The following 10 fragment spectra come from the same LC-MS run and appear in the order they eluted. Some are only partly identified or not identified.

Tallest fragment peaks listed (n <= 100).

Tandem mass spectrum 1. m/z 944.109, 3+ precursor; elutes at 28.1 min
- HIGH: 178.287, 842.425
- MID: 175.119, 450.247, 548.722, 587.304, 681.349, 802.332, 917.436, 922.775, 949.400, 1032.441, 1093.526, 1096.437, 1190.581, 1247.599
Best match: RGTENEDFM[+15.9949]FLNLGPNHPSAHGAFR (confidence 0.90)
Share of listed intensity explained: 71%
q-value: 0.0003
Neutral mass: 2829.305 Da
Residues whose order the peaks leave open: R1-D7, F10-L13, N16-H17, P18-A20, G22-F24
Explained peaks:
y1	175.119
y4	450.247
b9^2	548.722
y5	587.304
b7	802.332
y8	842.425
parent-CH4SO^3	922.775
b8	949.400
b9-CH4SO	1032.441
y10	1093.526
b9	1096.437
y11	1190.581
y12	1247.599

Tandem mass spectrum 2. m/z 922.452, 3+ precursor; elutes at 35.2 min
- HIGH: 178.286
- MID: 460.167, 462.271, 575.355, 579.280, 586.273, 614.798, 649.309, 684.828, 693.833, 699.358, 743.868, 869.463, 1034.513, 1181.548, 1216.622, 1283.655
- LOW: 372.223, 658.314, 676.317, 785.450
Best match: YREHLGLC[+57.0215]QASAVVM[+15.9949]TQDDLPFAK (confidence 0.90)
Share of listed intensity explained: 60%
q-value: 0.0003
Neutral mass: 2764.334 Da
Residues whose order the peaks leave open: Y1-H4, G6-L7, C8-Q9, T16-D19, P21-K24
Explained peaks:
int(TQDD)	460.167
y4	462.271
y5	575.355
b9^2	579.280
b4	586.273
b10^2	614.798
b11-H2O^2	649.309
b11^2	658.314
b12-H2O^2	684.828
b12^2	693.833
b5	699.358
b7	869.463
y9	1034.513
y10	1181.548
y11-CH4SO	1216.622

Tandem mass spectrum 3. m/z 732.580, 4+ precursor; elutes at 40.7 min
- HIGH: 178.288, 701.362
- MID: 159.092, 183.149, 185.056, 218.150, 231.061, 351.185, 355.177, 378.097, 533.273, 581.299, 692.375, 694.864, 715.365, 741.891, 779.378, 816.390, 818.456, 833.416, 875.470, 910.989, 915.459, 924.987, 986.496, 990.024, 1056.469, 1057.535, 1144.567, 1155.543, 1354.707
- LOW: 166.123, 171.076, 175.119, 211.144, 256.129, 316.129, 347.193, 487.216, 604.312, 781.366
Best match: DDM[+15.9949]NTSDM[+15.9949]HPFIHPLSAAVDPAWEAK (confidence 0.99)
Share of listed intensity explained: 58%
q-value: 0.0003
Neutral mass: 2926.291 Da
Residues whose order the peaks leave open: N4-H9, P10-H13, P14-L15, A25-K26
Explained peaks:
imm(W)	159.092
int(PL-CO)	183.149
int(PL)	211.144
y2	218.150
b2	231.061
int(WE)	316.129
y3	347.193
y6^2	351.185
int(PAW)	355.177
b3	378.097
y4	533.273
y5	604.312
y6	701.362
y7	816.390
y8	915.459
y17^2	924.987
y9	986.496
b19^2	1056.469
y10	1057.535
y11	1144.567
y13	1354.707

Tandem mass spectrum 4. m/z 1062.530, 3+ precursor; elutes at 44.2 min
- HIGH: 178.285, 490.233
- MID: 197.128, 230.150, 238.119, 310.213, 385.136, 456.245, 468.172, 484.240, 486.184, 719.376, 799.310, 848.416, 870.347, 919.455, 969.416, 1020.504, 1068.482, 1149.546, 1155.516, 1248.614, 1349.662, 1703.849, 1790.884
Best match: ITLPGDDTPTDAVVSPSAVTVETAETKPMDK (confidence 0.90)
Share of listed intensity explained: 62%
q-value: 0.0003
Neutral mass: 3184.568 Da
Residues whose order the peaks leave open: I1-V14, P16-V19, T26-K27, P28-K31
Explained peaks:
b2-H2O	197.128
int(TK)	230.150
b3-H2O	310.213
int(PGDD)	385.136
int(ETKP)	456.245
int(PTDAV)	484.240
int(PGDDT)	486.184
y4	490.233
y6	719.376
y7	848.416
y8	919.455
y9	1020.504
y10	1149.546
y11	1248.614
y12	1349.662
y16	1703.849
y17	1790.884

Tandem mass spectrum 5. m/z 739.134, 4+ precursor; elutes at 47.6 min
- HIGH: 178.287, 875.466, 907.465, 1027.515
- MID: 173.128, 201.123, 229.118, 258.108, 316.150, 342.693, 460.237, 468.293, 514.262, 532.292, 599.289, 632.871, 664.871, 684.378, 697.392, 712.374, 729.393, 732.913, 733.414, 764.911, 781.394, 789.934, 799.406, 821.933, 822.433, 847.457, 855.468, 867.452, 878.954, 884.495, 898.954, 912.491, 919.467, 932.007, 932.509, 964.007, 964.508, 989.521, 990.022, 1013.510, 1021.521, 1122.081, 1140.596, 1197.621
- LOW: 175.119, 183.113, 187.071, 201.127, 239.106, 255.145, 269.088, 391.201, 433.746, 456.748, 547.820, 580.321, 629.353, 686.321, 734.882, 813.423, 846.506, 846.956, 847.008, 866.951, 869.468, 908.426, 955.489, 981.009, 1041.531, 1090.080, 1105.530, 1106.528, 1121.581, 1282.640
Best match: VNRDNISLDLGNNAEAVILREDM[+15.9949]LPR (confidence 0.99)
Share of listed intensity explained: 78%
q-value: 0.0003
Neutral mass: 2952.507 Da
Residues whose order the peaks leave open: V1-N5, V17-D22, M23-P25
Explained peaks:
int(IS-CO)	173.128
y1	175.119
int(IS-H2O)	183.113
int(IS)	201.123
int(LD)	229.118
y2-NH3	255.145
int(SLD)	316.150
b7-H2O^2	391.201
b8^2	456.748
y4-CH4SO	468.293
b9^2	514.262
y4	532.292
b5	599.289
y10^2	629.353
y11-CH4SO^2	632.871
y11^2	664.871
a6	684.378
y12-CH4SO^2	697.392
b6	712.374
y12^2	729.393
y13-CH4SO^2	732.913
y13-CH4SO^2 isotope	733.414
parent-NH3^4	734.882
y13^2	764.911
b7-H2O	781.394
y14-CH4SO^2	789.934
b7	799.406
y14-NH3^2	813.423
y14^2	821.933
y14^2 isotope	822.433
y15-CH4SO^2	846.956
y15-CH4SO^2 isotope	847.457
y16-CH4SO^2	875.466
y15^2	878.954
a8	884.495
y16-NH3^2	898.954
y16^2	907.465
b8	912.491
y17-CH4SO^2	932.007
y17-CH4SO^2 isotope	932.509
y17-NH3^2	955.489
y17^2	964.007
y17^2 isotope	964.508
y18-CH4SO^2	989.521
y18-CH4SO^2 isotope	990.022
y18^2	1021.521
b9	1027.515
y20^2	1121.581
y20^2 isotope	1122.081
b10	1140.596
b11	1197.621

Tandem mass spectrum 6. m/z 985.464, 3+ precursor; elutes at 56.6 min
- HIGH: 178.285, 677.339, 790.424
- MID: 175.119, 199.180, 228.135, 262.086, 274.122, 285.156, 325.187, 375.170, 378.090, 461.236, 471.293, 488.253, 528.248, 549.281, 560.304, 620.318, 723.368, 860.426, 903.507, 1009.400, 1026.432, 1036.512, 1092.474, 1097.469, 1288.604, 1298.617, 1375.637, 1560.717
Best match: GLINM[+15.9949]LIFC[+57.0215]GC[+57.0215]VGQSGGGWAHYVGQEK (confidence 0.90)
Share of listed intensity explained: 38%
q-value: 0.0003
Neutral mass: 2953.370 Da
Residues whose order the peaks leave open: G1-I7, F8-V12, G13-Q14, G16-A20, G24-K27
Explained peaks:
int(INM[+15.9949])	375.170
int(C[+57.0215]GC[+57.0215])	378.090
y4	461.236
int(LINM[+15.9949])	488.253
b5-NH3	528.248
y5	560.304
y6	723.368
y7	860.426
y20^2	1092.474
y12	1288.604
y13	1375.637
y15	1560.717
Probably co-isolated: NGLHSVC[+57.0215]EEASC[+57.0215]PNLAEC[+57.0215]FNHGTATFMILGAIC[+57.0215]TR (4+, m/z 985.19): y1 175.119, b3 285.156, y4 549.281, y5 620.318, y6 677.339, y7 790.424, y8 903.507, b9 1026.432, b10 1097.469

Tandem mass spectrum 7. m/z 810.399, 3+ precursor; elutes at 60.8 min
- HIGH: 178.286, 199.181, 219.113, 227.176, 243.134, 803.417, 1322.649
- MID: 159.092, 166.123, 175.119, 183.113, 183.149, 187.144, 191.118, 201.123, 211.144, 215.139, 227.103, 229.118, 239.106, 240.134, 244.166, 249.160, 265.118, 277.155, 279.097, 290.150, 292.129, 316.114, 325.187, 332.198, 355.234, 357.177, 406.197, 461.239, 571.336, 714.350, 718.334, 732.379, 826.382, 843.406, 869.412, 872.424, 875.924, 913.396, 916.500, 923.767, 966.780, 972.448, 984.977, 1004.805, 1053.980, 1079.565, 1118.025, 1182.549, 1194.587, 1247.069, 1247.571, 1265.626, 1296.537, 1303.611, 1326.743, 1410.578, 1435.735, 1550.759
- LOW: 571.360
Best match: AFLEFAAEDLGADYIATGHYVR (confidence 0.99)
Share of listed intensity explained: 32%
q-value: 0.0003
Neutral mass: 2428.175 Da
Residues whose order the peaks leave open: A1-F2, F5-A6, A7-E8, T17-V21
Explained peaks:
y1	175.119
a2	191.118
b2	219.113
int(FAA)	290.150
int(AED)	316.114
b3	332.198
int(DLGA)	357.177
b4	461.239
y6	732.379
y7	803.417
y16^2	875.924
y8	916.500
y18^2	984.977
y9	1079.565
y10	1194.587
y11	1265.626
y12	1322.649
y13	1435.735
y14	1550.759

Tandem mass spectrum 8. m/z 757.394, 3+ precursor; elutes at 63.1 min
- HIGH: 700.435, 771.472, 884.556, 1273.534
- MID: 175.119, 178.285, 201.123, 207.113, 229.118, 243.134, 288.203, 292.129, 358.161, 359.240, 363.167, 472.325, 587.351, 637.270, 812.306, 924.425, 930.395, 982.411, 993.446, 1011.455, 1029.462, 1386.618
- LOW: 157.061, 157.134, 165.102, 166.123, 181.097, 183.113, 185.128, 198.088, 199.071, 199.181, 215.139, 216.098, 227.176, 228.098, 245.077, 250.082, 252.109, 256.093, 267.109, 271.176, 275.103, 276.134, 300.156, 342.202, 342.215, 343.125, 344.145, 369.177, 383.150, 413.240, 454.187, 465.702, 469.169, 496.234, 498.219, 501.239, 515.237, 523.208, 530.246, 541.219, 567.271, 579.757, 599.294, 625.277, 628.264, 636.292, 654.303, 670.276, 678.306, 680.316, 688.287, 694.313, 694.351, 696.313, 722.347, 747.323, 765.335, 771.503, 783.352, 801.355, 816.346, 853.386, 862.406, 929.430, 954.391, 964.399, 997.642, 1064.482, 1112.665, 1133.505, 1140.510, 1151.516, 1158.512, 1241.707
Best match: YQAVHSDEVEDILALDIALR (confidence 0.99)
Share of listed intensity explained: 65%
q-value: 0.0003
Neutral mass: 2269.160 Da
Residues whose order the peaks leave open: Y1-Q2, V4-H5, S6-D7
Explained peaks:
int(LA-CO)	157.134
y1	175.119
int(LA)	185.128
int(IL-CO)	199.181
int(EV-CO)	201.123
int(IL)	227.176
int(EV)	229.118
int(DE)	245.077
y2-NH3	271.176
b2-NH3	275.103
y2	288.203
b2	292.129
int(ALD)	300.156
int(DIL)	342.202
y3-NH3	342.215
int(DEV)	344.145
int(EVE)	358.161
y3	359.240
b3	363.167
int(DILA)	413.240
b8^2	465.702
int(HSDE)	469.169
y4	472.325
b9^2	515.237
b10^2	579.757
y5	587.351
b5	599.294
b11-H2O^2	628.264
b11^2	637.270
y6	700.435
y7	771.472
b7	801.355
y8	884.556
b8	930.395
y9	997.642
b9-H2O	1011.455
b9	1029.462
y10	1112.665
b10	1158.512
y11	1241.707
b11	1273.534
b12	1386.618

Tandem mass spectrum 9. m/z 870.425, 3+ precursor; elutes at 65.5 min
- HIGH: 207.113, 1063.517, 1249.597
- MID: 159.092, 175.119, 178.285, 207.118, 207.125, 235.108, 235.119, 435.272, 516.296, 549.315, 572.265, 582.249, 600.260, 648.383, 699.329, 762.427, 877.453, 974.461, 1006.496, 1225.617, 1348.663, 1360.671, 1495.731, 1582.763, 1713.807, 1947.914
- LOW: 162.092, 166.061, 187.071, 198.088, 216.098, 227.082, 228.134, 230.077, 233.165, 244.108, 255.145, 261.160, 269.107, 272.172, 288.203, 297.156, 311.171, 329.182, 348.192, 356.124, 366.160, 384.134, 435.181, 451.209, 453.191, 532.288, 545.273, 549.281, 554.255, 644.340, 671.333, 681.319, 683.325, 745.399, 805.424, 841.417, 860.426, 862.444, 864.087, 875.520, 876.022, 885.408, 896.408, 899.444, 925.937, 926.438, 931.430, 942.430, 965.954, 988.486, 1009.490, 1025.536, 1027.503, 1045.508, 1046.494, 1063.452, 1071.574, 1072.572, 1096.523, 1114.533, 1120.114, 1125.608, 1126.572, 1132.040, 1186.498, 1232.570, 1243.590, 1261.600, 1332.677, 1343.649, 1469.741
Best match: SFINTVPHMSFVWGEDNVNFLR (confidence 0.99)
Share of listed intensity explained: 79%
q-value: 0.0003
Neutral mass: 2608.253 Da
Residues whose order the peaks leave open: N4-V6
Explained peaks:
imm(W)	159.092
y1	175.119
int(GE)	187.071
int(NT-H2O)	198.088
a2	207.113
int(PH-CO)	207.125
int(NT)	216.098
int(IN)	228.134
int(DN)	230.077
int(FI-CO)	233.165
b2	235.108
int(PH)	235.119
int(WG)	244.108
int(FI)	261.160
int(HM)	269.107
y2	288.203
int(INT-H2O)	311.171
int(INT)	329.182
b3	348.192
int(PHM)	366.160
y3	435.272
int(PHMS)	453.191
y4-NH3	532.288
b5-H2O	545.273
y4	549.315
int(PHMSF)	600.260
b6-H2O	644.340
y5	648.383
int(PHMSFV)	699.329
y6-NH3	745.399
y6	762.427
y21^3	841.417
y7-NH3	860.426
y7	877.453
y15^2	925.937
y15^2 isotope	926.438
y16-NH3^2	965.954
y16^2	974.461
y8-H2O	988.486
y8	1006.496
b9-H2O	1009.490
b9	1027.503
y9-H2O	1045.508
y9-NH3	1046.494
y9	1063.517
b10-H2O	1096.523
b10	1114.533
y10-NH3	1232.570
b11-H2O	1243.590
y10	1249.597
b11	1261.600
a12	1332.677
b12-NH3	1343.649
y11	1348.663
b12	1360.671
y12	1495.731
y13	1582.763
y14	1713.807
y16	1947.914

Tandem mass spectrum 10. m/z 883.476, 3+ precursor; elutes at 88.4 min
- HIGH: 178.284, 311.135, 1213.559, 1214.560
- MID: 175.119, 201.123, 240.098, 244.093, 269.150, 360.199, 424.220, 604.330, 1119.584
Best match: [-17.0265]-QQAIVDLLLNHTSLTTEALSEQLK (confidence 0.60)
Neutral mass: 2647.406 Da
Explained peaks:
b2	240.098
b3	311.135
b4	424.220
y5	604.330
y10	1119.584

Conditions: The sample comes from Escherichia coli. Anti-FLAG pulldown with TEV elution; sulfo-SDA crosslinking (50-1000 µM) with UV stimulation at 365 nm; LysC/trypsin digestion; Superdex peptide SEC fractionation; nanoLC on 50 cm EASY-Spray C18; Orbitrap Fusion Lumos DDA with HCD; xiSEARCH. Recorded for this sample: run type: fraction series; strain: K12; material: affinity pull-down eluate from cell lysate; genotype: SPA-tagged yacL; treatment: anti-FLAG pull-down, bait YacL; extract: sulfo-SDA crosslinked tryptic peptides, peptide size exclusion fraction; fraction: SEC fraction 07. Proteins were digested with trypsin. Measured on Orbitrap Fusion Lumos.